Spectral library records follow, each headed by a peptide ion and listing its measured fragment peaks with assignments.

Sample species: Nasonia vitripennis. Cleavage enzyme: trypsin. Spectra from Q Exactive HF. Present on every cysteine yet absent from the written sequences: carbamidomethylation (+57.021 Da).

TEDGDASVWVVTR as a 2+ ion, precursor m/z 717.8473
101.07 9
102.05 11 imm(E)
110.07 35
120.08 76
126.05 6
129.10 100
130.09 20
131.12 7
136.08 83
138.05 11
140.07 9
143.12 6
147.11 41
155.08 9
159.08 7
168.07 7
171.11 7
173.13 28
175.12 36 y(1)
183.11 11
183.15 8
185.09 10
185.16 10
186.12 6
187.07 6
187.11 6
187.14 18
199.18 26
200.14 6
201.12 42
203.10 77 a(2)
213.09 8 b(2)-H2O
213.16 7
215.14 8
216.10 6
227.17 6
228.17 7
229.12 20
231.10 57 b(2)
234.14 6
235.11 7
242.15 8
260.20 6
262.15 18
266.15 10
276.16 19 y(2)
284.16 43
315.12 5
328.11 6 b(3)-H2O
346.12 25 b(3)
364.23 7
375.23 26 y(3)
397.24 7
474.30 18 y(4)
500.17 5 b(5)-H2O
511.25 6
584.26 8
612.78 7
660.38 63 y(5)
668.29 22
708.37 7
725.85 6
731.32 7
759.44 29 y(6)
783.32 10
797.46 27
804.40 9
832.47 11
844.42 7
846.49 54 y(7)
847.47 21
876.53 38
893.40 6
914.01 7
917.52 46 y(8)
918.50 21
924.43 7
930.39 28
953.53 10
954.50 7
957.39 11
1021.50 94
1022.49 30
1032.54 18 y(9)
1081.59 11
1089.56 43 y(10)
1160.54 6
1186.58 7 y(11)-H2O
1204.59 88 y(11)
Reliability: firm

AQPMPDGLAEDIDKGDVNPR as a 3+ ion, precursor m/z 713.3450
147.11 12
153.10 20
155.12 4
166.05 7
175.12 5 y(1)
183.08 21 b(2)-NH3
191.08 9
199.18 4
200.10 29 b(2)
201.09 2
201.11 32
201.12 3
203.10 4
213.09 2
219.08 9
229.10 16
231.10 5
240.13 16
246.18 4
258.14 9
260.20 2
270.11 5 internal PDG
272.17 16 y(2)
288.10 2
302.51 2
329.18 5
333.21 4
355.20 6
383.19 4 internal PDGL
386.21 2 y(3)
387.20 2
405.21 7
428.25 2
434.26 6
448.26 2
454.23 4 internal PDGLA
475.28 6
476.25 17
485.28 13 y(4)
570.94 7
575.29 4
589.33 6
611.28 4 internal PMPDGL
629.30 2 y(11)^2
657.33 11 y(6)
664.83 5 y(12)^2
665.32 5
687.38 4
690.39 5
695.40 4
698.30 4
704.36 16
704.89 4
705.38 7
749.88 13 y(14)^2
776.39 3
785.42 12 y(7)
807.39 8 y(15)^2
809.42 4
811.38 2
817.45 11
846.92 2 y(16)-H2O^2
847.41 5 y(16)-NH3^2
852.47 2
855.92 100 y(16)^2
900.45 7 y(8)
907.44 4
917.46 6
921.44 6 y(17)^2
921.93 8 y(17)^2 iso1
926.42 5
930.51 6
931.53 7
949.53 54
960.97 12
969.96 28 y(18)^2
977.47 2
978.47 8
1004.49 14
1013.54 8 y(9)
1014.52 2
1020.57 17
1025.47 2 y(19)-NH3^2
1036.54 2
1045.55 12
1082.47 2
1107.52 4
1128.56 7 y(10)
1149.58 2
1158.62 7
1167.64 22
1221.63 2
1227.57 2
1257.60 8 y(11)
1258.62 4
1278.68 5
1296.68 12
1328.64 8 y(12)
1498.76 2 y(14)
1710.84 5 y(16)
Reliability: firm

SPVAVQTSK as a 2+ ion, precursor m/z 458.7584
70.07 53 imm(P)
72.08 69 imm(V)
77.82 3
84.08 28 imm(K-NH3)
86.10 42
102.06 3
104.05 3
110.07 12
121.60 3
129.10 75 y(1)-H2O
130.09 11 y(1)-NH3
136.08 11
143.12 4 internal VA-CO
147.11 21 y(1)
157.10 98 a(2)
157.13 3
167.06 4
169.13 34 internal PV-CO
171.11 13 internal VA
175.12 14
183.11 4
185.09 74 b(2)
185.17 3
197.13 22 internal PV
201.12 4
214.88 4
226.12 10
228.13 5 internal VQ
229.12 5
234.14 8 y(2)
244.13 5
266.15 9 b(3)-H2O
268.17 3 internal PVA
284.16 29 b(3)
299.06 3
299.17 3 internal AVQ
302.46 5
312.18 18
335.19 20 y(3)
355.20 12 b(4)
375.23 3
401.74 4
415.24 59 y(8)^2
445.24 4 y(4)-H2O
446.23 4 y(4)-NH3
450.25 5
463.25 14 y(4)
487.25 3
504.28 12
556.25 3
562.32 43 y(5)
603.34 16
605.31 3
633.36 100 y(6)
674.38 29
675.33 4
687.29 4
732.42 49 y(7)
Reliability: firm

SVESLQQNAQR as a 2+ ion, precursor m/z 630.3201
87.06 2 imm(N)
101.07 7 imm(Q)
102.06 8 imm(E)
104.05 3
110.07 4
114.09 3
129.10 12
130.09 2
136.08 4
147.11 5
155.08 2
159.08 3
159.11 100 a(2)
171.08 2
173.09 11
173.13 5
175.12 26 y(1)
187.11 60 b(2)
189.09 2 internal ES-CO
199.07 7 internal ES-H2O
201.09 14
201.12 4
215.14 2
217.08 6 internal ES
225.12 2
229.12 3 internal VE
242.15 7 internal LQ
242.19 3
246.11 2
257.12 2 internal QQ
260.20 8
266.15 3
270.11 8
271.14 1
288.12 6
294.14 2
298.14 3 b(3)-H2O
303.18 9 y(2)
312.15 6
313.15 3
316.15 12 b(3)
329.18 4 internal SLQ
338.18 4
341.15 4
353.18 8
363.68 3
364.18 2 y(6)-NH3^2
367.16 2
369.22 1
370.20 2
370.25 2
371.19 13
371.24 5
372.69 2 y(6)^2
374.21 11 y(3)
385.17 12 b(4)-H2O
388.26 5
403.18 8 b(4)
423.69 3
428.18 2
429.23 2 y(7)^2
440.22 3
470.26 4
471.23 3 y(4)-NH3
480.24 4
484.28 3
488.26 26 y(4)
498.26 5 b(5)-H2O
501.34 2
510.27 2
515.29 12
516.26 2 b(5)
522.26 3
564.77 4
598.30 3
599.29 8 y(5)-NH3
612.37 11
613.37 2
616.32 39 y(5)
621.32 2 parent-H2O^2
622.30 2
628.38 5
710.33 2
726.36 3
727.35 11 y(6)-NH3
729.39 10
744.37 54 y(6)
760.36 2
816.42 14
840.43 2 y(7)-NH3
857.46 18 y(7)
885.45 2
903.45 21
927.47 5 y(8)-NH3
944.49 45 y(8)
974.49 6
1031.49 5
1055.52 7 y(9)-H2O
1061.52 15
1073.53 36 y(9)
Reliability: firm

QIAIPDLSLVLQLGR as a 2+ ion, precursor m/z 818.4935
120.08 12
129.07 4
129.10 5
130.06 1
130.09 2
136.08 8
147.11 3
157.13 3
159.09 2
169.13 4
175.12 4 y(1)
183.15 3
187.11 3
196.14 5
197.13 8
201.12 3 internal LS
213.09 2 internal PD
214.15 17 a(2)
215.10 4
215.14 2
224.14 4 b(2)-H2O
225.12 5 b(2)-NH3
229.12 4 internal DL
242.15 19 b(2)
243.13 1
262.12 1
268.16 1
285.15 2
295.18 15 b(3)-H2O
296.16 5 b(3)-NH3
312.16 1
313.19 39 b(3)
380.26 4
381.25 3
398.28 1 a(4)
408.26 9 b(4)-H2O
409.25 1 b(4)-NH3
426.27 5 b(4)
443.21 4
444.21 1
457.28 3
586.36 4 y(5)
605.86 1 y(11)^2
685.43 3 y(6)
791.90 1
798.52 3 y(7)
809.49 5 parent-H2O^2
853.48 4
856.42 1
885.55 6 y(8)
949.96 1
998.64 9 y(9)
1049.59 1
1051.56 1
1113.64 3 y(10)
1122.55 4
1123.53 2
1193.67 1 y(11)-NH3
1210.71 100 y(11)
1212.04 1
1323.80 6 y(12)
1394.83 14 y(13)
Reliability: firm